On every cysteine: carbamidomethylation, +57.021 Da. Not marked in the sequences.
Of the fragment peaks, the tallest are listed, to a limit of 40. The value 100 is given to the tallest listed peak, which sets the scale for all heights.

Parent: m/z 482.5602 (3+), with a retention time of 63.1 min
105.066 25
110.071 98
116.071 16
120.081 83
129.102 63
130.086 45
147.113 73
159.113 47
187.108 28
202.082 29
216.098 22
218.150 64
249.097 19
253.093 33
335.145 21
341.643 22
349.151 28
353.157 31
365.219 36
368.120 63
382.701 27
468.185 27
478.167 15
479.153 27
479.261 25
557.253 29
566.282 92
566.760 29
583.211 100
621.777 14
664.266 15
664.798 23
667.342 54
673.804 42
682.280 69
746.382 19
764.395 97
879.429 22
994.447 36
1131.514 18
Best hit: VSQHDDPTSNFAK
ID confidence: very high
PTMs: none
Molecular formula: C61H92N18O23
Theoretical neutral mass: 1444.6583 Da
Precursor error: +0.3 ppm
Protein: Acetyl-CoA carboxylase (pod-2, H2L0M0)
Location: 1283-1295
Species: Caenorhabditis elegans
Observed mass: 1444.659 Da
Assignments:
* 147.113 = y1
* 218.150 = y2
* 365.219 = y3
* 479.261 = y4
* 667.342 = y6
* 764.395 = y7
* 382.701 = y7^2+
* 879.429 = y8
* 994.447 = y9
* 1131.514 = y10
* 673.804 = y12^2+
* 187.108 = b2
* 682.280 = b6
* 341.643 = b6^2+
* 129.102 = y1-H2O
* 130.086 = y1-NH3
* 746.382 = y7-H2O
* 557.253 = y10-H2O^2+
* 621.777 = y11-NH3^2+
* 664.798 = y12-H2O^2+
* 664.266 = b6-H2O
* 159.113 = a2
* 202.082 = internal SN
* 216.098 = internal SQ
* 253.093 = internal HD
* 335.145 = internal SQH-H2O
* 349.151 = internal SNF
* 353.157 = internal SQH
* 368.120 = internal HDD
* 468.185 = internal SQHD
* 110.071 = imm(H)
* 120.081 = imm(F)

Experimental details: The material is from Caenorhabditis elegans. Young adult worms sonicated in PTS buffer; biotinylated proteins enriched on streptavidin agarose; reduced, alkylated, trypsin digested, detergent removed, C18 desalted. Sample details: material: whole animals, neuronal proteins labelled by TurboID; genotype: pkc-1(nj3) loss of function; pan-neuronal TurboID; time: young adult; extract: streptavidin-enriched proteins, total peptides. Enzymatic digestion was performed using trypsin. Data were collected with HCD fragmentation on Q Exactive HF.